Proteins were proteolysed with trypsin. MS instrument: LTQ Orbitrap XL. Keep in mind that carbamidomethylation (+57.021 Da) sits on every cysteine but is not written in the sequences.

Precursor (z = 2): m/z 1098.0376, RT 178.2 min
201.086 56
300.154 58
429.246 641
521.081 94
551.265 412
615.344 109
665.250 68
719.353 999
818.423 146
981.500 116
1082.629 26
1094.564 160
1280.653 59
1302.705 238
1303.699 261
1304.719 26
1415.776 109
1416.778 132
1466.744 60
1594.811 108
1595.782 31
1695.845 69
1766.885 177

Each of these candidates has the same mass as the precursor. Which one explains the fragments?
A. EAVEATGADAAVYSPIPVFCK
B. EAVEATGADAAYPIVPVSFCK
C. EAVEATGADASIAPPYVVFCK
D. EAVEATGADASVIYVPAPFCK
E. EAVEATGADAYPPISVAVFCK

Answer: D, EAVEATGADASVIYVPAPFCK. Matched b and y fragment ions: 7 for A, 7 for B, 7 for C, 12 for D and 7 for E.

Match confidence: 0.99
Fragment ions: 201.086 -> b2; 300.154 -> b3; 551.265 -> y4; 719.353 -> y6; 818.423 -> y7; 981.500 -> y8; 1094.564 -> y9; 1280.653 -> y11; 1466.744 -> y13; 1594.811 -> y15; 1695.845 -> y16; 1766.885 -> y17